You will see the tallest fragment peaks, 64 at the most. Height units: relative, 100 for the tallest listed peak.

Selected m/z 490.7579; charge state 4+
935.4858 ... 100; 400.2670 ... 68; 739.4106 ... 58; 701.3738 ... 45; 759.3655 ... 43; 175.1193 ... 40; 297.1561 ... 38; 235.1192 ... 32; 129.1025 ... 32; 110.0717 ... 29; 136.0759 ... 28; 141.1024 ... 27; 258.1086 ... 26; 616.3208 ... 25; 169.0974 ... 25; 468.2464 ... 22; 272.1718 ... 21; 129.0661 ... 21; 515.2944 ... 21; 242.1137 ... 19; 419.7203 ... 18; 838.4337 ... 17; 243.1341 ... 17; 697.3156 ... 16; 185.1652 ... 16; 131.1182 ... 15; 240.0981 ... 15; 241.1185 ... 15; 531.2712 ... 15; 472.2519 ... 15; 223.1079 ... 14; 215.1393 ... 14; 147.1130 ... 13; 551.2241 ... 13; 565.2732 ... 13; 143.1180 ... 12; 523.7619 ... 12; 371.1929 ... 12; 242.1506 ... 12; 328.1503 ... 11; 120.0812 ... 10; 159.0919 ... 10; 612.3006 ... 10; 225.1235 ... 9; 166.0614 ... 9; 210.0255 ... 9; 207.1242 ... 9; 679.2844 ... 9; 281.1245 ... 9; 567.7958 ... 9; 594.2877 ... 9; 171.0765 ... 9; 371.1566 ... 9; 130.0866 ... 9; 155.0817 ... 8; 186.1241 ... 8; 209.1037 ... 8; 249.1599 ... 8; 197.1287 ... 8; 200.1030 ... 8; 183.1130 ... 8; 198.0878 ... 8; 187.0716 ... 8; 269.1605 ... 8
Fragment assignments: [(935.4858, "y7"), (400.2670, "y3"), (701.3738, "y5"), (175.1193, "y1"), (297.1561, "int PAQ"), (235.1192, "int PH"), (110.0717, "Imm-H"), (141.1024, "int PA-CO"), (258.1086, "int EQ"), (616.3208, "y10++"), (169.0974, "int PA"), (468.2464, "y7++"), (272.1718, "y2"), (515.2944, "y4"), (419.7203, "y6++"), (838.4337, "y6"), (243.1341, "b2"), (240.0981, "int EQ-H2O"), (531.2712, "int PAQPH"), (215.1393, "a2"), (523.7619, "y8-NH3++"), (371.1929, "b3"), (159.0919, "Imm-W"), (612.3006, "b6-H2O"), (225.1235, "b2-H2O"), (207.1242, "int PH-CO"), (567.7958, "y9++"), (197.1287, "int VP"), (200.1030, "int AQ")]
Interpretation: LEQSTAVPAQPHWDKPR, almost certain, 99%
Modifications: none; Molecular formula: C87H134N26O26; Share of listed intensity explained: 58%; Bond coverage: 11 of 16; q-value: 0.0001; Protein match: Presequence protease, mitochondrial (Pitrm1, Q8K411); Position in protein: 291-307; Protein's organism: Mus musculus; Residues the ladder does not order: L1-E2, S4-V7, A9-Q10

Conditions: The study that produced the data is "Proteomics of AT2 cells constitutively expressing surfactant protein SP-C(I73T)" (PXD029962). The sample was taken from Mus musculus. The sample: strain: C57BL/6J; material: isolated lung alveolar type 2 cells; genotype: Sftpc I73T knock-in (I73T/CreERT). Proteins were cut into peptides with trypsin. Spectra were acquired by HCD fragmentation; the instrument was Q Exactive HF.